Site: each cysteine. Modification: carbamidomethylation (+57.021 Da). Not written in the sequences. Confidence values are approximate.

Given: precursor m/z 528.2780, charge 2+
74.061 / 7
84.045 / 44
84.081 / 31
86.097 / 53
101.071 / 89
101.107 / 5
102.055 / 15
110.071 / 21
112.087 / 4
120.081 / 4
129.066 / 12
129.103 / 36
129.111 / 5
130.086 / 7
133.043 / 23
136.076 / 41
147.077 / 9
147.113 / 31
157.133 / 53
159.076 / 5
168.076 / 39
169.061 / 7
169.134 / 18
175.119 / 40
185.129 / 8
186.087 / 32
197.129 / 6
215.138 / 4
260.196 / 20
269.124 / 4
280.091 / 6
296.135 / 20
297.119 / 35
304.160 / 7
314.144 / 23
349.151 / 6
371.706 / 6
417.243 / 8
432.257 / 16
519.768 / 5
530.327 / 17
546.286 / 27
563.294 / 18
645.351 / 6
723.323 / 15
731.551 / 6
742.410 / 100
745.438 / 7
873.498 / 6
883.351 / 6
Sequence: QGQPVEIER
Confidence: secure, 99%
Mods: none; Chemical formula: C44H74N14O16; Monoisotopic mass: 1054.5407 Da; Share of listed intensity explained: 57%; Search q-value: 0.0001; Observed mass: 1054.541 Da
Marked peaks:
84.045,Imm-E-H2O
86.097,Imm-L/I
101.071,a1
102.055,Imm-E
112.087,Imm-R-NH3
168.076,b2-H2O
169.061,b2-NH3
169.134,int. PV-CO
175.119,y1
186.087,b2
197.129,int. PV
296.135,b3-H2O
297.119,b3-NH3
304.160,y2
314.144,b3
371.706,y6++
417.243,y3
546.286,y4
645.351,y5
742.410,y6

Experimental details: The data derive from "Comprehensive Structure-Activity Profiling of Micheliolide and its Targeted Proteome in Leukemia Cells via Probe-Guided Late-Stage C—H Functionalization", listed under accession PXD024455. Biological source: Homo sapiens. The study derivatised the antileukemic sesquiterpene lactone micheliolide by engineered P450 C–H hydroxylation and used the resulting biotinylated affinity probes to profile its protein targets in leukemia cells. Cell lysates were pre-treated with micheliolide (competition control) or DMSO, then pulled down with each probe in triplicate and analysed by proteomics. Conditions of this sample: strain: M9-ENL1; material: cell lysate; extract: neutravidin pull-down with biotinylated micheliolide probe. Protein digestion was performed with trypsin. Instrument = Q Exactive Plus; fragmentation = HCD.